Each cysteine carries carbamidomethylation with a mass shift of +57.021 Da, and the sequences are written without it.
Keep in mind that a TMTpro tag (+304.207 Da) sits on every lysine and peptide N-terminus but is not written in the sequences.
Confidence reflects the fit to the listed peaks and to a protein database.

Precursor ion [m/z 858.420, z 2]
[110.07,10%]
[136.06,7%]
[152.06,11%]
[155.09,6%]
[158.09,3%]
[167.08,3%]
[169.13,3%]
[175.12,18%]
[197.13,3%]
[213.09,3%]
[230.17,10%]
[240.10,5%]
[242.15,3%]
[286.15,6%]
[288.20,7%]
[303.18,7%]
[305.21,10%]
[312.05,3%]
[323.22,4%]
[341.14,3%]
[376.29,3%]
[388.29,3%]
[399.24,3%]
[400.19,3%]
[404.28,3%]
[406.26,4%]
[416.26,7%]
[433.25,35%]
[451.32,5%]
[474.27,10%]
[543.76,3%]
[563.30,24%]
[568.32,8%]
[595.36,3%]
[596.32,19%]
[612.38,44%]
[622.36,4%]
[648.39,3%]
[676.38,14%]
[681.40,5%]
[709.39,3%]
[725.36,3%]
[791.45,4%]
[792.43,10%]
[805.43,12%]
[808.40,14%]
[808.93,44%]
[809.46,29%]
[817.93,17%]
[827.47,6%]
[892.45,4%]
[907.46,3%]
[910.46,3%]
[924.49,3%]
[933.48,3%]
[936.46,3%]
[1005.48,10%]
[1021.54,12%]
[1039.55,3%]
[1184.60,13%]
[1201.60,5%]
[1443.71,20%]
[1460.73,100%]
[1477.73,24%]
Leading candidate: EYPDQS[Phospho]PVLQR (99%)
PTMs: phosphorylation on S6 | Intensity explained: 25% | Backbone bonds with an ion: 4 of 10 | Protein: Receptor-interacting serine/threonine-protein kinase 1 (Ripk1, Q60855) | Position in protein: 308-318 | Precursor neutral mass: 1714.825 Da | Order not fixed by the main ion series: E1-S6, P7-V8
Fragment annotation: y1-NH3 at 158.09, y1 at 175.12, y2-NH3 at 286.15, y2 at 303.18, cleaved tag at 305.21, int. PDQ at 341.14, y3-NH3 at 399.24, a1 at 406.26, y3 at 416.26, y5-NH3 at 595.36, y5 at 612.38, y6-H3PO4 at 681.40, y7-H3PO4 at 809.46, y8-H3PO4 at 924.49, y9-H3PO4 at 1021.54, y10-H3PO4 at 1184.60

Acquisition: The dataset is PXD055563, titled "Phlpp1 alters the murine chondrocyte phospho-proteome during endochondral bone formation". The biological source of the sample is Mus musculus. For digestion, trypsin was used. Measurements were performed with Orbitrap Fusion Lumos as the instrument.